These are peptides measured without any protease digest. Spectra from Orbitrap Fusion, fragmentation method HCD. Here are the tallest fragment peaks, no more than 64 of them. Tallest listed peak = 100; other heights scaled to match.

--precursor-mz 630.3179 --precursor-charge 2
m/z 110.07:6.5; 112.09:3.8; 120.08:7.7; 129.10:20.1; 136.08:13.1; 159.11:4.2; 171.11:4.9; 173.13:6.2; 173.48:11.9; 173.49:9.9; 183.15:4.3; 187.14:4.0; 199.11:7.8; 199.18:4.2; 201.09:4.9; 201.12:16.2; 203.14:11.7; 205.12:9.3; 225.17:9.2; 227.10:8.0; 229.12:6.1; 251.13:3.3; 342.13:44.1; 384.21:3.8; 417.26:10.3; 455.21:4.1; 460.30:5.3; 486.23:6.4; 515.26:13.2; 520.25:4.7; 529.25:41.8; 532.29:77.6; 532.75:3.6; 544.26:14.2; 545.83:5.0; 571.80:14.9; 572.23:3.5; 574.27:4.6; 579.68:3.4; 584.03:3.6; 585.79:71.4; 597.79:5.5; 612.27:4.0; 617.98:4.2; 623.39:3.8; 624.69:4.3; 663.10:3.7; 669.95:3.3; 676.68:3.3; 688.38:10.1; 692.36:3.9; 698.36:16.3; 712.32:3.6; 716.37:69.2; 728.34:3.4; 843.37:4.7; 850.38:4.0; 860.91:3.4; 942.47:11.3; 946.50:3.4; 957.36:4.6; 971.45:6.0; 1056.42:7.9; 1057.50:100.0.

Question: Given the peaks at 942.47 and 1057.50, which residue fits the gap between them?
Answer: Gap 115.03: aspartate (D), residue mass 115.03.

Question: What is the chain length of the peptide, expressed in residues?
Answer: Number of residues: 11.

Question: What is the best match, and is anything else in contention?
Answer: RIFDPSPEDIA
Assignment confidence: 99%
Other possibilities: none close

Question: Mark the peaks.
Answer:
m/z 203.14: y2 +IA
m/z 544.26: y5 +PED
m/z 728.34: y7 +PS
m/z 843.37: y8 +D
m/z 417.26: b3 +RIF
m/z 532.29: b4 +D
m/z 716.37: b6 +PS
m/z 942.47: b8 +PE
m/z 1057.50: b9 +D
m/z 529.25: b9++
m/z 585.79: b10++ +I
m/z 515.26: b4-NH3
m/z 698.36: b6-H2O
m/z 520.25: b9-H2O++
m/z 688.38: a6
m/z 199.11: int PE-CO
m/z 201.12: int DI-CO
m/z 227.10: int PE
m/z 229.12: int DI
m/z 342.13: int PED
m/z 455.21: int PEDI
m/z 112.09: imm(R-NH3)
m/z 120.08: imm(F)